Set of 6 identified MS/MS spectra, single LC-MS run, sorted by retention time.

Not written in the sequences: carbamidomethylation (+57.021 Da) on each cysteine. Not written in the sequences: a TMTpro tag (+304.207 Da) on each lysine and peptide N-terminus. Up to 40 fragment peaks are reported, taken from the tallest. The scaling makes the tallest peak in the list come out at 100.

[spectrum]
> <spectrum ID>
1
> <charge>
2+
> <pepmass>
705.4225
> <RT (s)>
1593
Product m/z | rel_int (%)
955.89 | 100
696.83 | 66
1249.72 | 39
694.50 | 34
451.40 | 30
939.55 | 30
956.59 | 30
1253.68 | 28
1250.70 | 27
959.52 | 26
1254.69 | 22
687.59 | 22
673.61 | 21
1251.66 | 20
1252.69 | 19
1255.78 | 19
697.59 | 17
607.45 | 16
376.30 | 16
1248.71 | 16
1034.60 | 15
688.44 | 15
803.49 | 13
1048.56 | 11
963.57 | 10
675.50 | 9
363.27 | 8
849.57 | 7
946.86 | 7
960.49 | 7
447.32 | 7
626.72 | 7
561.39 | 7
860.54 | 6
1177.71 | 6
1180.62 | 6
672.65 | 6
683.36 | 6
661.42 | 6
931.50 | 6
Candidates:
* AANNQGVK	0.99
Cleavages seen: 7 of 7; Stretches of unproven order: none
What each peak is: 696.83 precursor-H2O++, 451.40 y1, 959.52 b7, 607.45 y3, 376.30 b1, 1034.60 y7, 803.49 b5, 963.57 y6, 675.50 b4, 849.57 y5, 960.49 b7 M+1, 447.32 b2, 561.39 b3, 860.54 b6, 931.50 a7

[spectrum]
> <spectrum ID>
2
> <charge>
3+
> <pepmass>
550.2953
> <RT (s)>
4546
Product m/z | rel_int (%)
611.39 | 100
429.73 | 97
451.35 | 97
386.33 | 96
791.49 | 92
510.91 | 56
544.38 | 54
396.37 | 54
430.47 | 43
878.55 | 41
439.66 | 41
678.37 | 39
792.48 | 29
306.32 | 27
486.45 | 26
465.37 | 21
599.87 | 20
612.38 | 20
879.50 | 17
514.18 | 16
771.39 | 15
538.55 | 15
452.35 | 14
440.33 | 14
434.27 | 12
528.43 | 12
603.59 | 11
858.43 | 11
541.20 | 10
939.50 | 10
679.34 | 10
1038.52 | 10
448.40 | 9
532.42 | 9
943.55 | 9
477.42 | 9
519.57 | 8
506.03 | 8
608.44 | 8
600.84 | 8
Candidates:
* EPFLSCCK	0.99
Cleavages seen: 6 of 7; Stretches of unproven order: P2-F3
What each peak is: 611.39 y2, 429.73 y4++, 451.35 y1, 386.33 y3++, 791.49 b4, 510.91 b6-H2O++, 544.38 precursor-H2O+++, 396.37 b4++, 878.55 b5, 439.66 b5++, 678.37 b3, 792.48 b4 M+1, 306.32 y2++, 486.45 y5++, 612.38 y2 M+1, 879.50 b5 M+1, 771.39 y3, 452.35 y1 M+1, 434.27 b1, 858.43 y4, 679.34 b3 M+1, 1038.52 b6, 477.42 y5-H2O++, 608.44 y7++

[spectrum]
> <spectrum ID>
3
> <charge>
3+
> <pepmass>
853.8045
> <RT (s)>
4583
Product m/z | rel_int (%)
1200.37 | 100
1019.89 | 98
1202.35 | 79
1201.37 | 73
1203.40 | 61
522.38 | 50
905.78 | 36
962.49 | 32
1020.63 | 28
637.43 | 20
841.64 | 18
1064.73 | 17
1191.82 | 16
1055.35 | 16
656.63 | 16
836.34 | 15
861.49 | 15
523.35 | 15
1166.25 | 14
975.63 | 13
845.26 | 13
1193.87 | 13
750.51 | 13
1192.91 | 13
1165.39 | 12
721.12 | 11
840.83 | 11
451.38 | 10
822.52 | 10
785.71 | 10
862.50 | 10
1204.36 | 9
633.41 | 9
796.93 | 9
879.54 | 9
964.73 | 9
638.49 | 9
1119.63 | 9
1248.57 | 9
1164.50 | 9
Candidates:
* QAELDEEEKEIDAK	0.99
Cleavages seen: 10 of 13; Stretches of unproven order: Q1-E3, L4-D5
What each peak is: 1019.89 b12++, 522.38 y2, 905.78 b10++, 962.49 b11++, 637.43 y3, 1055.35 b13++ or y13-H2O++, 656.63 y6++, 861.49 b5, 523.35 y2 M+1, 750.51 y4, 721.12 y7++, 451.38 y1, 785.71 y8++, 862.50 b5 M+1, 633.41 b3, 879.54 y5, 638.49 y3 M+1, 1119.63 b7, 1248.57 b8

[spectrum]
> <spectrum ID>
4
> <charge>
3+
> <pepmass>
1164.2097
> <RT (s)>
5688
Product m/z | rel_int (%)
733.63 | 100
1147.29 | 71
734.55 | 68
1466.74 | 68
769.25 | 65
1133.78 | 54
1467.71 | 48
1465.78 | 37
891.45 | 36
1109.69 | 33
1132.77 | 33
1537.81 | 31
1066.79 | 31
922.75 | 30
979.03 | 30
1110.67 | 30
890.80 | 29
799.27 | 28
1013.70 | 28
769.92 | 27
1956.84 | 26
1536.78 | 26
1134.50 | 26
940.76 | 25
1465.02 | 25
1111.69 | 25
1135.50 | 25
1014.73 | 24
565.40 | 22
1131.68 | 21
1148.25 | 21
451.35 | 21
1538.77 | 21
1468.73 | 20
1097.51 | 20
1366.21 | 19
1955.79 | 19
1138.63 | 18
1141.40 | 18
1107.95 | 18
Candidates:
* SPEMSMQEDCINDIAPMQTDEQANK	0.90
Cleavages seen: 6 of 24; Stretches of unproven order: S1-E8, D9-I14, P16-Q18, T19-A23
What each peak is: 733.63 y10++, 769.25 y11++, 1133.78 y17++, 1465.78 y10, 1109.69 y7, 1537.81 y11 M+1, 1013.70 b15++, 1536.78 y11, 565.40 y2, 451.35 y1

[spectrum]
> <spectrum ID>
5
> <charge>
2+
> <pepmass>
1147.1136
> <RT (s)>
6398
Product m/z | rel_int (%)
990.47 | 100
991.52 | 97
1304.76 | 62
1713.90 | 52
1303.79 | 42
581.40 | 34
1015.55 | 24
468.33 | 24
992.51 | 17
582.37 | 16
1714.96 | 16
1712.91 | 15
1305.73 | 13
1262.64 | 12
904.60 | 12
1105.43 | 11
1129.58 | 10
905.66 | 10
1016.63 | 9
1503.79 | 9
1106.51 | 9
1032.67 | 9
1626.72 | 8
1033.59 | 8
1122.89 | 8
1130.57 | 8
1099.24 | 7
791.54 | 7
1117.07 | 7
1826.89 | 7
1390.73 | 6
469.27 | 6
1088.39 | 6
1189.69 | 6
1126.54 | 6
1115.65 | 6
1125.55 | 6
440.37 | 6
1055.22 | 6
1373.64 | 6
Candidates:
* YIPLIQGVDPCLQTESR	0.90
Cleavages seen: 7 of 16; Stretches of unproven order: P3-L4, G7-V8, P10-R17
What each peak is: 990.47 y8, 1303.79 b9, 581.40 b2, 1015.55 b6-NH3, 468.33 b1, 582.37 b2 M+1, 1712.91 y15, 904.60 b5, 1105.43 y9, 1016.63 b6-NH3 M+1, 1106.51 y9 M+1, 1032.67 b6, 791.54 b4, 469.27 b1 M+1, 1088.39 y9-NH3, 440.37 a1

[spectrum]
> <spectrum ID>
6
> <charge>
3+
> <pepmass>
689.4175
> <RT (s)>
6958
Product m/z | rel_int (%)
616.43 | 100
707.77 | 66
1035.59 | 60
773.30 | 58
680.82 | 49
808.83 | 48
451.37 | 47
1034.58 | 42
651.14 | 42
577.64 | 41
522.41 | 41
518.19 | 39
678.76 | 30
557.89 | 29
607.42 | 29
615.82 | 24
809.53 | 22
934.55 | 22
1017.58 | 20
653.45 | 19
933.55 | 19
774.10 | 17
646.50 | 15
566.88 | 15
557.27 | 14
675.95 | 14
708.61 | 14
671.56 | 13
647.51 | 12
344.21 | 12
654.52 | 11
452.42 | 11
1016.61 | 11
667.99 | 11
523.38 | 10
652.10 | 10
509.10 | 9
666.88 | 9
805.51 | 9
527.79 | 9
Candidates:
* SVPGLPQAVFLMAK	0.90
Cleavages seen: 6 of 13; Stretches of unproven order: S1-A8
What each peak is: 707.77 b11++, 773.30 b12++, 808.83 b13++, 451.37 y1, 651.14 b10++, 577.64 b9++, 522.41 y2, 653.45 y3, 452.42 y1 M+1, 523.38 y2 M+1, 527.79 b8++

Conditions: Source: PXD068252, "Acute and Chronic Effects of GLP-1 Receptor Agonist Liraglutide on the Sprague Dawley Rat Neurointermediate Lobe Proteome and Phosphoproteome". Taxonomy: Rattus norvegicus. Sample conditions: material: neurointermediate lobe of pituitary; strain: Sprague Dawley; fraction: 12. Cleavage enzyme: trypsin. Fragment spectra were generated by CID and measured on Orbitrap Fusion Lumos. Fragments were measured at unit resolution, so match them within 0.5 m/z.